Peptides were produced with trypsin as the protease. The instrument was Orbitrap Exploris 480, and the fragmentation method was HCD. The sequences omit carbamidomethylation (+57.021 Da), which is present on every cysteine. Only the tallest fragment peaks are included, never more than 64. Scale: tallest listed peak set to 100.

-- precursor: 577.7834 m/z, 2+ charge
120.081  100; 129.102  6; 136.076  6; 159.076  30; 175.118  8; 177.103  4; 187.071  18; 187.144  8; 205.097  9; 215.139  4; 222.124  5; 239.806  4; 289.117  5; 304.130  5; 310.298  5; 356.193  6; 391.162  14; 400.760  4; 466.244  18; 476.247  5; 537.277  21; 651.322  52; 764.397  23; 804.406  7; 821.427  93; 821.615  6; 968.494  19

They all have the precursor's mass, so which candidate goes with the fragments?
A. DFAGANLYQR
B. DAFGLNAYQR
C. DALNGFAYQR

The answer is B.

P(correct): 99%
Fragment ions:
* 120.081 = F immonium
* 821.427 = y7
* 651.322 = y5
* 159.076 = a2
* 764.397 = y6
* 537.277 = y4
* 968.494 = y8
* 187.071 = b2
* 466.244 = y3
* 391.162 = b4
* 205.097 = internal FG
* 175.118 = y1
* 804.406 = y7-17
* 136.076 = Y immonium
* 356.193 = internal GLNA
* 177.103 = internal FG-28